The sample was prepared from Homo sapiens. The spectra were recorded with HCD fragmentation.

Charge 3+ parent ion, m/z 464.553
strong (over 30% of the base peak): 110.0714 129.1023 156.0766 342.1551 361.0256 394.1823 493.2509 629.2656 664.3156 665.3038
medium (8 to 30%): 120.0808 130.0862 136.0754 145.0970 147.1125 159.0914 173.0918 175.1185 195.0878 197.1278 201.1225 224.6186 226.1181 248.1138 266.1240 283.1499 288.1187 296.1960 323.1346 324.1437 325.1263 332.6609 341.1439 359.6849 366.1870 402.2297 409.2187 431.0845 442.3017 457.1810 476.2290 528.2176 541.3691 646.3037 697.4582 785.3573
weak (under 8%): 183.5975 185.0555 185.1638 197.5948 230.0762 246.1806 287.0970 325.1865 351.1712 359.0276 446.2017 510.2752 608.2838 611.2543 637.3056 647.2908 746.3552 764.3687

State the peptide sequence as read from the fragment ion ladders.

The precursor at m/z 464.553 with charge 3+ has a neutral mass of 1390.637 Da.

The y series is read from the C-terminus and starts from water plus a proton (19.018):
y1 156.0766: +137.0588 = H
y2 342.1551: +186.0785 = W
y3 457.1810: +115.0259 = D
y4 528.2176: +71.0366 = A
y5 629.2656: +101.0480 = T
y(n) 785.3573: +156.0917 = a gap that may be R, or G + V (this step gives no order)
From: last y ion; to: whole peptide (MH+); difference: 606.29 = unidentified residues

Start at 1.007 (a proton) and follow the b series from the N-terminus:
b2 195.0878: +194.0805 = a gap that may be G + H (this step gives no order)
b3 266.1240: +71.0362 = A
b4 394.1823: +128.0583 = Q
b5 493.2509: +99.0686 = V
b7 664.3156: +171.0647 = a gap that may be G + N (this step gives no order)

b 493.2509 plus y 785.3573 differs from the neutral mass plus two protons by 114.04 = N
b 664.3156 plus y 785.3573 differs from the neutral mass plus two protons by 57.02 = G
b 664.3156 plus y 629.2656 differs from the neutral mass plus two protons by 99.07 = V

What the steps support is {194.0805}AQVNGVTADWH; they leave the rest open.

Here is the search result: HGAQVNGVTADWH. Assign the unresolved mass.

194.0805 Da is HG, whose residues add up to 194.080.
Calculated mass 1390.638 Da; observed 1390.637 Da.

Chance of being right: 99%
Assigned peaks:
imm. H	110.0714
int(TA-CO)	145.0970
y1+	156.0766
imm. W	159.0914
int(TA)	173.0918
b2+	195.0878
b4++	197.5948
int(VT)	201.1225
b3-H2O+	248.1138
b3+	266.1240
int(TAD)	288.1187
b7-NH3++	324.1437
b7++	332.6609
y2+	342.1551
a4+	366.1870
b4+	394.1823
y3+	457.1810
b5-NH3+	476.2290
b5+	493.2509
y4+	528.2176
y5-H2O+	611.2543
y5+	629.2656
b7-H2O+	646.3037
b7-NH3+	647.2908
b7+	664.3156
b8-NH3+	746.3552
y7+	785.3573